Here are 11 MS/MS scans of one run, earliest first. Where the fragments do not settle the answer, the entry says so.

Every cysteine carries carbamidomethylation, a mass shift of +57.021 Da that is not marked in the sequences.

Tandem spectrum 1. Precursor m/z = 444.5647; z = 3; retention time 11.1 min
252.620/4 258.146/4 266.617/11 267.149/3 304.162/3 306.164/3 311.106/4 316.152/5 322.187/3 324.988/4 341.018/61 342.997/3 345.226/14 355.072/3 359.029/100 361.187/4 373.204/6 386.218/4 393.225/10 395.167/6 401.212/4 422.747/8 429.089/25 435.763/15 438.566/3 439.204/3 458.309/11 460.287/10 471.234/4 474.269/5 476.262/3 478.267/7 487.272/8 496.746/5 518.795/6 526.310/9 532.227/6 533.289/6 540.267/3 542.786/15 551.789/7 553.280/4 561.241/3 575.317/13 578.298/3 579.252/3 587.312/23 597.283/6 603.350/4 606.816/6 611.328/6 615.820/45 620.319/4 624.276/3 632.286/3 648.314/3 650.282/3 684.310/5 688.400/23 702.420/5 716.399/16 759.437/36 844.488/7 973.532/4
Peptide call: TGAEEKEELVAR
Certainty: 0.99
Modified residues: none | Matched intensity: 27% | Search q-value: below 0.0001
Assignments:
- y3, 345.226
- y4, 458.309
- y6, 716.399
- y7, 844.488
- y7^2, 422.747
- y8, 973.532
- y8^2, 487.272
- y9^2, 551.789
- y10^2, 587.312
- y11^2, 615.820
- y8-H2O^2, 478.267
- y9-H2O^2, 542.786
- y10-H2O^2, 578.298
- y11-H2O^2, 606.816
- parent-H2O^3, 438.566
Probable second peptide in the scan: AEHGPSASGM(+15.99)AFR, charge 3, m/z 445.20; its peaks: y2 322.187, y3 393.225, b4 395.167, b6 579.252, y5 597.283, y6 684.310

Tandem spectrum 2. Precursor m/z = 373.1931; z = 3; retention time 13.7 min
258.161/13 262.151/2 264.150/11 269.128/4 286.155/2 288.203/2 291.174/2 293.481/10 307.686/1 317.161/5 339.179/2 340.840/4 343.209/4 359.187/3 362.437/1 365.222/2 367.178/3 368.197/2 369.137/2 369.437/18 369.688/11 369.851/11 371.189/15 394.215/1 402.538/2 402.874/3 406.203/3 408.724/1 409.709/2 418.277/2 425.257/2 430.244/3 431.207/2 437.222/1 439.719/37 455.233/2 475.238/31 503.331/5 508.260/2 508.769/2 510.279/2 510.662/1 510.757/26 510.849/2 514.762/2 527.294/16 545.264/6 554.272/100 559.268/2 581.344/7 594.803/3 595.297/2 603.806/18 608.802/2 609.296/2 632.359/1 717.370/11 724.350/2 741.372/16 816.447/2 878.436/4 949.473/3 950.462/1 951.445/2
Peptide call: AETVYEHLR
Certainty: 0.90
Modified residues: none | Matched intensity: 5% | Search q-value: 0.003
Assignments:
- y2, 288.203
- y3, 425.257
- y5, 717.370
- y5^2, 359.187
- y6, 816.447
- y6^2, 408.724
- y8-H2O^2, 514.762

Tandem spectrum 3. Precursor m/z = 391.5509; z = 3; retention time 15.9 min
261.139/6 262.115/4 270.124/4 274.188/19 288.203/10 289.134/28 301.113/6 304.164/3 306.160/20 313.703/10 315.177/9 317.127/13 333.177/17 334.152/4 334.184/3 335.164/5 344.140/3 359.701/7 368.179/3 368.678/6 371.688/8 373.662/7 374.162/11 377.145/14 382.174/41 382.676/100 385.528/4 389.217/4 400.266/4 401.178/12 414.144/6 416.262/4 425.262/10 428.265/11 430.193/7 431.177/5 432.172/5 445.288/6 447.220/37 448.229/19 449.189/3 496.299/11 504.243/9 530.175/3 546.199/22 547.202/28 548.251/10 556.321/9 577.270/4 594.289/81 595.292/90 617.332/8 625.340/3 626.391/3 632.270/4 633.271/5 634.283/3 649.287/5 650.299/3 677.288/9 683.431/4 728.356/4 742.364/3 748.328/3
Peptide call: RGTLQLDDVR
Certainty: 0.90
Modified residues: none | Matched intensity: 9% | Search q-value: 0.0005
Assignments:
- y2, 274.188
- y3, 389.217
- y4, 504.243
- y5, 617.332
- b3, 315.177
- b4, 428.265
- b5, 556.321
- y6-NH3, 728.356
- a4, 400.266

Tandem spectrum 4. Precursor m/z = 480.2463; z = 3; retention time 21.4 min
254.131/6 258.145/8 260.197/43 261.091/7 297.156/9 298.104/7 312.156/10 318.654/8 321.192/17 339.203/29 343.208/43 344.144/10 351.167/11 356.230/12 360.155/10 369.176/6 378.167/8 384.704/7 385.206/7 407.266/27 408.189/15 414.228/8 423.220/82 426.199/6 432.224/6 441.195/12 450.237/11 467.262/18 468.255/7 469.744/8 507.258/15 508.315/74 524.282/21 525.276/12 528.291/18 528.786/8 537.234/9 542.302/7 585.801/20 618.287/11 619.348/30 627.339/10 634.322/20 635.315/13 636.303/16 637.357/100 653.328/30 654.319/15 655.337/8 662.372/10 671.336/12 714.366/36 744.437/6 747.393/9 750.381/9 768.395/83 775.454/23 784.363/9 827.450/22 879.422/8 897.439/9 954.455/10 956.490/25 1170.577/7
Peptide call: EKVQGEMETFLK
Certainty: 0.99
Modified residues: none | Matched intensity: 49% | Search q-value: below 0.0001
Assignments:
- y2, 260.197
- y3, 407.266
- y4, 508.315
- y5, 637.357
- y6, 768.395
- y6^2, 384.704
- y7, 897.439
- y8, 954.455
- y11^2, 655.337
- b2, 258.145
- b6, 671.336
- y5-H2O, 619.348
- y6-H2O, 750.381
- y7-H2O, 879.422
- b3-H2O, 339.203
- b4-H2O, 467.262
- b5-H2O, 524.282
- b6-H2O, 653.328
- b7-H2O, 784.363
- internal EM, 261.091
- internal KVQ, 356.230
- internal ETF-H2O, 360.155
- internal ETF, 378.167

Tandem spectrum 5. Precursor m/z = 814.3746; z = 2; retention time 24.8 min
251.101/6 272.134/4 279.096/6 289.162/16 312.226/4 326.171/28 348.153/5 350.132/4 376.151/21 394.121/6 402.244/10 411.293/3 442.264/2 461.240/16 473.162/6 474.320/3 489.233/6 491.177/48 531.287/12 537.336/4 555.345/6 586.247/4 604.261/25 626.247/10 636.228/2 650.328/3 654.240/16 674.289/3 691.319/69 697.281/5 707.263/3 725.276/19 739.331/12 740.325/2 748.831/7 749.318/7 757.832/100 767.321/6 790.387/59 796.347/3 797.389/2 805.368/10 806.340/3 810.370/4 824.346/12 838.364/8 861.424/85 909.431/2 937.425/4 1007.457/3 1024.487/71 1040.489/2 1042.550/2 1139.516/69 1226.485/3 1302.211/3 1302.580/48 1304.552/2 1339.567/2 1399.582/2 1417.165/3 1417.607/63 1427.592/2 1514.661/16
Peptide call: LPDYDYAVCEINR
Certainty: 0.99
Modified residues: only the fixed ones | Matched intensity: 89% | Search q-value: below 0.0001
Assignments:
- y2, 289.162
- y3, 402.244
- y4, 531.287
- y5, 691.319
- y6, 790.387
- y7, 861.424
- y8, 1024.487
- y9, 1139.516
- y10, 1302.580
- y11, 1417.607
- y12, 1514.661
- y12^2, 757.832
- b3, 326.171
- b4, 489.233
- b5, 604.261
- b6, 767.321
- b7, 838.364
- b8, 937.425
- y2-NH3, 272.134
- y5-NH3, 674.289
- y8-NH3, 1007.457
- y11-H2O, 1399.582
- y12-H2O^2, 748.831
- b5-H2O, 586.247
- b6-H2O, 749.318
- a4, 461.240
- a6, 739.331
- a7, 810.370
- a8, 909.431
- parent-H2O^2, 805.368
- internal DY-CO, 251.101
- internal DY, 279.096
- internal DYA, 350.132
- internal PDY, 376.151
- internal PDYD, 491.177
- internal PDYDY, 654.240
- internal PDYDYA, 725.276

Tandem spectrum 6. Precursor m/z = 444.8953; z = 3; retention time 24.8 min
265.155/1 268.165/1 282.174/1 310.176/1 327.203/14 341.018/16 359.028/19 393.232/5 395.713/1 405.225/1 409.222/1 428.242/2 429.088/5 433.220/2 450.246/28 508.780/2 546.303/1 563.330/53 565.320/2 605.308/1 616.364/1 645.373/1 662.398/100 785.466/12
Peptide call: RTFIDQYFSR
Certainty: 0.60
Assignments:
- y3, 409.222
- b3, 405.225

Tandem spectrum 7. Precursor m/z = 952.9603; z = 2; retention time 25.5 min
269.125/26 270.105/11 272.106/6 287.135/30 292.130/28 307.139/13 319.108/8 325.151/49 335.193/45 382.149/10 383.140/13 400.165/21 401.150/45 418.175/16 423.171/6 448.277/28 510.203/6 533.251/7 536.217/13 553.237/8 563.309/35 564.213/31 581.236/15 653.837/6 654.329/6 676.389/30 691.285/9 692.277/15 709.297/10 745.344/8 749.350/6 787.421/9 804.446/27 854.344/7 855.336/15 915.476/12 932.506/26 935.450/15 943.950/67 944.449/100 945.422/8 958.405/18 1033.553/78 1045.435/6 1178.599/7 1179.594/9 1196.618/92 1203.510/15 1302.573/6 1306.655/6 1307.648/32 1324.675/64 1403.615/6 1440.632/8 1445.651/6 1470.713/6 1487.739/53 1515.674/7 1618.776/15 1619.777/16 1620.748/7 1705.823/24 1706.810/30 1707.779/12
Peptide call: LFLGATVGTSPPGDGACER
Certainty: 0.90
Modified residues: only the fixed ones | Matched intensity: 18% | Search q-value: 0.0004
Assignments:
- y9, 958.405
- y10, 1045.435
- y12, 1203.510
- y13, 1302.573
- y14, 1403.615
- y2-NH3, 287.135
- parent-H2O^2, 943.950
- parent-NH3^2, 944.449

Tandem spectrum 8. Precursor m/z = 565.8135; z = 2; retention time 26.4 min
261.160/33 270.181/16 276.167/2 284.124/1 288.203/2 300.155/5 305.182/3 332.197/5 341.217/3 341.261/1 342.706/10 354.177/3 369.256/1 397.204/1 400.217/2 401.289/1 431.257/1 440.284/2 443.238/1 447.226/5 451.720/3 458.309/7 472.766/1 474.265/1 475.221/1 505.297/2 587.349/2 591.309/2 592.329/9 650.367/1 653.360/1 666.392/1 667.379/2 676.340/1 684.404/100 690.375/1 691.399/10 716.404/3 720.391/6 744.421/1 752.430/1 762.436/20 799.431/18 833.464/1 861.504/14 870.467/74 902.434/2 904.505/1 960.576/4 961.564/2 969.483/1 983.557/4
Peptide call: FLEGPEVLAR
Certainty: 0.40
Other contenders: FLEGEPVLAR (confidence 0.35)
Assignments for the first candidate:
- y4, 458.309
- y5, 587.349
- y6, 684.404
- y6^2, 342.706
- y8, 870.467
- y9, 983.557
- b2, 261.160
- b4, 447.226
- y6-H2O, 666.392
- y6-NH3, 667.379
- internal EGP, 284.124
- internal LEG, 300.155

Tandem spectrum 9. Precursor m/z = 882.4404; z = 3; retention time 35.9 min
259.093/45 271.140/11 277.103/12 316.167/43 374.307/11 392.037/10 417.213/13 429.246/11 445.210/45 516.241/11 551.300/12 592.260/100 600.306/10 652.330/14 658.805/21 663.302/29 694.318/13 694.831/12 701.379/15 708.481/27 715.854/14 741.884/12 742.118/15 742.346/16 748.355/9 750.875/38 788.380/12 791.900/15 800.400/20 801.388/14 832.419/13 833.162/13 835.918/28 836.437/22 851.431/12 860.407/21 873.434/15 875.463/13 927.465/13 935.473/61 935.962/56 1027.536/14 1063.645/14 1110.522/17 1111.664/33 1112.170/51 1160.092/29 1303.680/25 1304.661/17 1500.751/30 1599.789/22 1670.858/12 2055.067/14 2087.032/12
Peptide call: ATNSELSEARQELAVAQAIAPFAEE
Certainty: 0.90
Modified residues: none | Matched intensity: 47% | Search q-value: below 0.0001
Assignments:
- y2, 277.103
- y5, 592.260
- y6, 663.302
- b12^2, 658.805
- b14, 1500.751
- b14^2, 750.875
- b15, 1599.789
- b15^2, 800.400
- b16, 1670.858
- b16^2, 835.918
- b18^2, 935.473
- b20^2, 1027.536
- y2-H2O, 259.093
- b14-NH3^2, 742.346
- b15-NH3^2, 791.900
- internal AQA, 271.140
- internal APF, 316.167
- internal PFAE, 445.210

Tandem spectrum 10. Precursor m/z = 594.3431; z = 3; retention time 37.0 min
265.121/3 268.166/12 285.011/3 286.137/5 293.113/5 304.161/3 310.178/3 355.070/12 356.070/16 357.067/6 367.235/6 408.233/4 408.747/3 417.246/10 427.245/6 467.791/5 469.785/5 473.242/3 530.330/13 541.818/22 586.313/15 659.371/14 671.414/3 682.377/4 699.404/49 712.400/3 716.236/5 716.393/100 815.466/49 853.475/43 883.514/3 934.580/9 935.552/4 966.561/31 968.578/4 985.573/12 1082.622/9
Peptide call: KQSELLPGIVGELLER
Certainty: 0.99
Modified residues: none | Matched intensity: 82% | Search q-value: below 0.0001
Assignments:
- y2, 304.161
- y3, 417.246
- y4, 530.330
- y5, 659.371
- y6, 716.393
- y7, 815.466
- y7^2, 408.233
- y9, 985.573
- y10, 1082.622
- y10^2, 541.818
- b4, 473.242
- b5, 586.313
- b6, 699.404
- b8, 853.475
- b8^2, 427.245
- b9, 966.561
- b6-NH3, 682.377
- a6, 671.414
- internal LPG, 268.166
- internal VGE, 286.137
- internal PGIV, 367.235

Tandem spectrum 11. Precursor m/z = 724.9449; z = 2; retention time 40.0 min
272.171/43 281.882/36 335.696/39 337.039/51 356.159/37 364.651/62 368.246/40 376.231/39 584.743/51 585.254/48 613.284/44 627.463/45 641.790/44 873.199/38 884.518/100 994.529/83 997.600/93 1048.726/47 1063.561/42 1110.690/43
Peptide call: GAPLLLVTDLALPR
Certainty: 0.90
Modified residues: none | Matched intensity: 27% | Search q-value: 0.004
Assignments:
- y2, 272.171
- y8, 884.518
- y9, 997.600
- y10, 1110.690

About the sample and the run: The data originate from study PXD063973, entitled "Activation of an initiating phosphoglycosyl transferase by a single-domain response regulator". Source species: Myxococcus xanthus DK 1622. Sample details: strain: DK1622 background; material: cells. Enzyme: trypsin. Setup: Orbitrap Exploris 480, HCD.